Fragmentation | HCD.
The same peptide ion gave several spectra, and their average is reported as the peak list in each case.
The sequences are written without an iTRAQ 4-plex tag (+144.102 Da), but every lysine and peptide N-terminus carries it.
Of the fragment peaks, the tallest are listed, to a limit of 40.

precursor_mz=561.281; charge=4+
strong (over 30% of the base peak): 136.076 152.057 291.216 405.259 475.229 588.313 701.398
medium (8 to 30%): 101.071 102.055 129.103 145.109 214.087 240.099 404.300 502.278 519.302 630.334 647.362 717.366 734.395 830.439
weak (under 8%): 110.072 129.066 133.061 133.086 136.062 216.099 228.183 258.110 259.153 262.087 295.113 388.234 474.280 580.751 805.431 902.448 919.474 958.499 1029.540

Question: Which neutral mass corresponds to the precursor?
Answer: 2241.095 Da, calculated as (m/z − 1.00728) × 4.

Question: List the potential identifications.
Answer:
- NSEIIEQAFM(+15.99)NASQNNK (99%)

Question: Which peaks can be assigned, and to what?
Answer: {"291.216": "y1", "405.259": "y2", "519.302": "y3", "647.362": "y4", "734.395": "y5", "805.431": "y6", "919.474": "y7", "259.153": "b1", "475.229": "b3", "588.313": "b4", "701.398": "b5", "830.439": "b6", "958.499": "b7", "1029.540": "b8", "388.234": "y2-NH3", "502.278": "y3-NH3", "630.334": "y4-NH3", "717.366": "y5-NH3", "902.448": "y7-NH3", "216.099": "internal SQ", "240.099": "internal EQ-H2O", "258.110": "internal EQ", "262.087": "internal M(+15.99)N", "295.113": "internal FM(+15.99)", "101.071": "immonium Q", "102.055": "immonium E", "145.109": "cleaved tag"}

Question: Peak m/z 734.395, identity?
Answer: Peak m/z 734.395 -> y5: the last 5 residues (SQNNK), charge 1+.

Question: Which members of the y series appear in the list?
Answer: y1, y2, y3, y4, y5, y6 and y7.

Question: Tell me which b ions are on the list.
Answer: b1, b3, b4, b5, b6, b7 and b8.